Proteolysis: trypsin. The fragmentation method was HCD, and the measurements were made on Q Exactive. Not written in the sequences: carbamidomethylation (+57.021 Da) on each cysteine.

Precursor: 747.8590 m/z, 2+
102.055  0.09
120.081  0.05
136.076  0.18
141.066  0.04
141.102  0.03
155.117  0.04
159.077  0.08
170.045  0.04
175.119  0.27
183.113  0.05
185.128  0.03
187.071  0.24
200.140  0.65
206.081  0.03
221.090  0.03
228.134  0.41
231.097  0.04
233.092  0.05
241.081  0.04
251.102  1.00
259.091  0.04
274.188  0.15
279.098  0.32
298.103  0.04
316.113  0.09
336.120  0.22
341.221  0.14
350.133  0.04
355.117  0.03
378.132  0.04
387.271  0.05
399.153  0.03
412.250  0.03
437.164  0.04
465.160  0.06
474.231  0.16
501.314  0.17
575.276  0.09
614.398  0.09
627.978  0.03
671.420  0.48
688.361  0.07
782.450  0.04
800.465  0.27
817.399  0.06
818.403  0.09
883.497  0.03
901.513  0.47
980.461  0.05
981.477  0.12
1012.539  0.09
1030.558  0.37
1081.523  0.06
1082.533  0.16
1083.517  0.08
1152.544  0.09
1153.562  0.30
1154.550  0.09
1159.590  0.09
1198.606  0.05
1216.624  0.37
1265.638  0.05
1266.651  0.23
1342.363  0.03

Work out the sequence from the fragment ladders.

Precursor m/z 747.8590 at 2+ works out to 1493.703 Da neutral mass.

y-ion ladder, read starting at the C-terminus, from H2O plus a proton (19.018):
y1 175.119: +156.101 = R
y2 274.188: +99.069 = V
y3 387.271: +113.083 = L/I
y4 501.314: +114.043 = N
y5 614.398: +113.084 = L/I
y6 671.420: +57.022 = G
y7 800.465: +129.045 = E
y8 901.513: +101.048 = T
y9 1030.558: +129.045 = E
y10 1159.590: +129.032 = E
y11 1216.624: +57.034 = G
Remaining mass between the last y ion and MH+: 278.09 = maybe D + Y, or M + M(+15.99); order not shown

Take a proton (1.007) as the start and read the b series from the N-terminus:
b2 279.098: +278.091 = maybe D + Y, or F + M, or M + M(+15.99); order not shown
b3 336.120: +57.022 = G
b4 465.160: +129.040 = E

That gives <278.091>GEETEGLNLVR; these steps do not settle the rest. Read L as L or I.

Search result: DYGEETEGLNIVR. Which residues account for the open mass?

Gap 278.091 -> DY (278.090)
The peptide's calculated mass is 1493.700 Da.

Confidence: confident, 99%
Fragment assignments:
102.055 immonium E
136.076 immonium Y
159.077 int. GE-CO
175.119 y1
187.071 int. GE
221.090 int. YG
231.097 int. ET
241.081 int. EE-H2O
251.102 a2
259.091 int. EE
274.188 y2
279.098 b2
298.103 int. GEE-H2O
316.113 int. GEE
336.120 b3
350.133 int. YGE
387.271 y3
437.164 a4
465.160 b4
501.314 y4
614.398 y5
671.420 y6
782.450 y7-H2O
800.465 y7
883.497 y8-H2O
901.513 y8
1012.539 y9-H2O
1030.558 y9
1159.590 y10
1198.606 y11-H2O
1216.624 y11
Likely also present: NIIATYELTPSDR, charge 2, m/z 746.89; its peaks: b2 228.134, b3 341.221, y4 474.231, y5 575.276, y6 688.361, y7 817.399, y9 1081.523, y11 1265.638